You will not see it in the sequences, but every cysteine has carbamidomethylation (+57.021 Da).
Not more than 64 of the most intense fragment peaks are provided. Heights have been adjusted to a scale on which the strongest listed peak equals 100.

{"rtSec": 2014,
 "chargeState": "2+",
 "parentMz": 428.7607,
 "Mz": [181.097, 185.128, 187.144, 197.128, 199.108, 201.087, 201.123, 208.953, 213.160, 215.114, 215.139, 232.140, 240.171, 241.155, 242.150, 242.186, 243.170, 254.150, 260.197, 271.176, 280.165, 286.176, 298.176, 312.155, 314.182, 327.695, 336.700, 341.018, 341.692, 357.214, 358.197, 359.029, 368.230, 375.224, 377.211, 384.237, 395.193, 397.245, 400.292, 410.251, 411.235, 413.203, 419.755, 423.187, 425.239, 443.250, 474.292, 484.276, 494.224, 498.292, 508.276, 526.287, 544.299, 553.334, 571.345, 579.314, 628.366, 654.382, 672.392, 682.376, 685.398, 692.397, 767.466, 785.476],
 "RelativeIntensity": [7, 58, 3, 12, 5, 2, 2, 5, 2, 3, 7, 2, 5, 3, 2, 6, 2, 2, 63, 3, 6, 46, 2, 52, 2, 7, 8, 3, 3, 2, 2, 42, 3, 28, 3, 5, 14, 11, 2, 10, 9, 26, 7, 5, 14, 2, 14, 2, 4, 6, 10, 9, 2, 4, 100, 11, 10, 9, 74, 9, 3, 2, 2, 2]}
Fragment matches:
260.197	y(2) +LK
375.224	y(3) +D
474.292	y(4) +V
571.345	y(5) +P
672.392	y(6) +T
336.700	y(6)^2+
785.476	y(7) +L
185.128	b(2) +AL
286.176	b(3) +T
242.186	y(2)-18
243.170	y(2)-17
357.214	y(3)-18
358.197	y(3)-17
553.334	y(5)-18
654.382	y(6)-18
327.695	y(6)-18^2+
767.466	y(7)-18
384.237	y(7)-18^2+
579.314	b(6)-18
692.397	b(7)-18
419.755	p-18^2+
181.097	internal-TP-18
187.144	internal-LT-28
197.128	internal-PV
199.108	internal-TP
215.139	internal-LT
280.165	internal-TPV-18
298.176	internal-TPV
312.155	internal-PVD
413.203	internal-TPVD
425.239	internal-PVDL
Putative peptide: ALTPVDLK
Conf.: confident
Not ruled out: n/a
Modified residues: none
Error: +0.3 ppm
Neutral mass: 855.507 Da
Order not shown by the fragments: L7-K8

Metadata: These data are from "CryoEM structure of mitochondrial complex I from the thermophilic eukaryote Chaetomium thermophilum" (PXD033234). Species sampled: Thermochaetoides thermophila. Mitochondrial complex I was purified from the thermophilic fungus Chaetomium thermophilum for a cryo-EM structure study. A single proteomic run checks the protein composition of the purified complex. Recorded for this sample: material: purified mitochondrial complex I. The enzyme used for digestion was trypsin. Mass spectrometer: Orbitrap Fusion Lumos. Fragmentation method: HCD.